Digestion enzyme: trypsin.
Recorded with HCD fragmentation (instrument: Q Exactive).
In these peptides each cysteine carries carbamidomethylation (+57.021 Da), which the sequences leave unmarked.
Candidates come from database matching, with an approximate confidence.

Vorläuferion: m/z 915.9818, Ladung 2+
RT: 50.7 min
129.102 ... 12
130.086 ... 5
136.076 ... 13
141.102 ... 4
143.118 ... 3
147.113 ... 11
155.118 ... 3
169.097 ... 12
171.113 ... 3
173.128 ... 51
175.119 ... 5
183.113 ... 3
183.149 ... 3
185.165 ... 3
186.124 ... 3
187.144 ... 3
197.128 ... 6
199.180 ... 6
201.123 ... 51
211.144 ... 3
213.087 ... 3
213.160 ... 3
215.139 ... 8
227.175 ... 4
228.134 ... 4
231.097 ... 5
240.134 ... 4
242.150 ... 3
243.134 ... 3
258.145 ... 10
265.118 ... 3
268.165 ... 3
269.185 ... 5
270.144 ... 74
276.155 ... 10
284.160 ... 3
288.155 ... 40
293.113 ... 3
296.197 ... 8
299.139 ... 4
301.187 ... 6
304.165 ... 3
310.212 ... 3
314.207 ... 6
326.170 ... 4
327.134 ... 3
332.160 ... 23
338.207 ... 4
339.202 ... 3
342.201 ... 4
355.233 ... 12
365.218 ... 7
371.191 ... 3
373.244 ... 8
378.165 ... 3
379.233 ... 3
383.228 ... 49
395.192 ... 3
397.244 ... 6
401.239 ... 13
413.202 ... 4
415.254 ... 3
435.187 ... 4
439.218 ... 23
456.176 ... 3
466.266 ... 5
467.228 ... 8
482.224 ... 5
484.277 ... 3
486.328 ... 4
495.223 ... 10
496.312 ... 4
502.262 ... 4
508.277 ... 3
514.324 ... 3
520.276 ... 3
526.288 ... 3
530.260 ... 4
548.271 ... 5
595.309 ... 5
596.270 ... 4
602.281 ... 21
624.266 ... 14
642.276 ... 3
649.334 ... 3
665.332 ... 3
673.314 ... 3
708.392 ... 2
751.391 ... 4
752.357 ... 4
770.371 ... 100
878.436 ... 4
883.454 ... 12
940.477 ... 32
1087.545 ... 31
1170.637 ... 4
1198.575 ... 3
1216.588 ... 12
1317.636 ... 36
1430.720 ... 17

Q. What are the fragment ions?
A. 147.113: y1, 276.155: y2, 439.218: y3, 602.281: y4, 673.314: y5, 770.371: y6, 883.454: y7, 940.477: y8, 1087.545: y9, 1216.588: y10, 1317.636: y11, 1430.720: y12, 201.123: b2, 288.155: b3, 401.239: b4, 514.324: b5, 129.102: y1-H2O, 130.086: y1-NH3, 258.145: y2-H2O, 752.357: y6-H2O, 1198.575: y10-H2O, 183.113: b2-H2O, 270.144: b3-H2O, 383.228: b4-H2O, 496.312: b5-H2O, 173.128: a2, 373.244: a4, 486.328: a5, 141.102: int. PA-CO, 143.118: int. GL-CO, 169.097: int. PA, 171.113: int. GL, 183.149: int. LP-CO, 187.144: int. IT-CO, 197.128: int. IT-H2O, 199.180: int. II-CO, 211.144: int. LP, 213.087: int. TE-H2O, 215.139: int. IT, 227.175: int. II, 231.097: int. TE, 265.118: int. YE-CO, 268.165: int. GLP, 293.113: int. YE, 296.197: int. LSI-H2O, 299.139: int. YY-CO, 314.207: int. LSI, 327.134: int. YY, 332.160: int. PAY, 339.202: int. GLPA, 378.165: int. TEF, 415.254: int. SIIT, 435.187: int. TEFG, 456.176: int. YYE, 495.223: int. PAYY, 624.266: int. PAYYE, 136.076: Y immonium

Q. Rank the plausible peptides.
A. SLSIITEFGLPAYYEK
Match probability: 0.99